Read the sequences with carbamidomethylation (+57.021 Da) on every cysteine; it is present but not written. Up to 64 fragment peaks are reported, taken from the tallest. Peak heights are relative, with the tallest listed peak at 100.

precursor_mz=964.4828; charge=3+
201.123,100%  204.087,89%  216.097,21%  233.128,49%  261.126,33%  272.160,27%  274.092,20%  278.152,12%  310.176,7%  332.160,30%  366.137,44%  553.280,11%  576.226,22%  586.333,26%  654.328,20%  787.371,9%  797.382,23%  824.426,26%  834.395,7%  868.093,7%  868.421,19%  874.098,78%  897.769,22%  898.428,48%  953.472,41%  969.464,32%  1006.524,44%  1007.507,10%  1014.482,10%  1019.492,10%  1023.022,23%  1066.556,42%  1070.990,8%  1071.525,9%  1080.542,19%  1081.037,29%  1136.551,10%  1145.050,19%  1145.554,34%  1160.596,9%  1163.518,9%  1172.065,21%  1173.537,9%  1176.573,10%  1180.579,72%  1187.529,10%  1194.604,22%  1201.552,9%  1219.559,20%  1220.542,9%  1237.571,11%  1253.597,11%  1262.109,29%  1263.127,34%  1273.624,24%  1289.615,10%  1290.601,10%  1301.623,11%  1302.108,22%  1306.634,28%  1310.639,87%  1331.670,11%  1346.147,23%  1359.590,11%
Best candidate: SLAPYAQ(+0.98)DTQEKLNHQLEGLTFQMK
ID confidence: good, 90%
Molecular formula: C127H199N33O42S
Error: +3.3 ppm
Bond coverage: 15 of 24
Protein: Apolipoprotein A-IV (APOA4, P06727)
Location: 222-246
Taxon: Homo sapiens
Order not fixed by the main ion series: S1-L2, T9-N14, G19-L20, F22-Q23, M24-K25
Fragment matches:
278.152,y2
553.280,y4
654.328,y5
824.426,y7
953.472,y8
1066.556,y9
1194.604,y10
1331.670,y11
1023.022,y17^2
1080.542,y18^2
1145.050,y19^2
1180.579,y20^2
1262.109,y21^2
1310.639,y22^2
874.098,y22^3
1346.147,y23^2
897.769,y23^3
201.123,b2
272.160,b3
261.126,y2-NH3
1071.525,y18-H2O^2
1136.551,y19-NH3^2
1172.065,y20-NH3^2
1253.597,y21-NH3^2
1301.623,y22-H2O^2
1302.108,y22-NH3^2
1187.529,b11-H2O
332.160,internal APY
576.226,internal PYAQ(+0.98)D
1081.037,y18^2 iso1
1145.554,y19^2 iso1

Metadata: This one is from Homo sapiens. Plasma depleted of six abundant proteins (Hu6 affinity cartridge), short SDS-PAGE migration, single band excised, trypsin digestion, label-free LC-MS/MS on Q Exactive HF. The proteins underwent trypsin digestion. Acquired on Q Exactive HF.